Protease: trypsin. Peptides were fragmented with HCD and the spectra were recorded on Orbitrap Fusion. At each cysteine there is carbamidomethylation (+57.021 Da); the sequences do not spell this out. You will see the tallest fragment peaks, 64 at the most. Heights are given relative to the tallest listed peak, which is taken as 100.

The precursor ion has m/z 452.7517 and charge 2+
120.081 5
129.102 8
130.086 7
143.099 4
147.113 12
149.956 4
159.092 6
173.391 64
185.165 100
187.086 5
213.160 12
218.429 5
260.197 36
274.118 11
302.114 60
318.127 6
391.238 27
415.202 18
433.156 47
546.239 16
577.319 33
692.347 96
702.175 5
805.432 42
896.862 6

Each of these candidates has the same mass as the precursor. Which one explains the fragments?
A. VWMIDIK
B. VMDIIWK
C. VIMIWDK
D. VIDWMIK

D; VIDWMIK.

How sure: 99%
Explained peaks: 147.11 -> y1, 260.20 -> y2, 391.24 -> y3, 577.32 -> y4, 692.35 -> y5, 805.43 -> y6, 213.16 -> b2, 129.10 -> y1-H2O, 130.09 -> y1-NH3, 185.17 -> a2, 274.12 -> internal DW-CO, 302.11 -> internal DW, 318.13 -> internal WM, 415.20 -> internal IDW, 433.16 -> internal DWM, 546.24 -> internal IDWM, 159.09 -> W immonium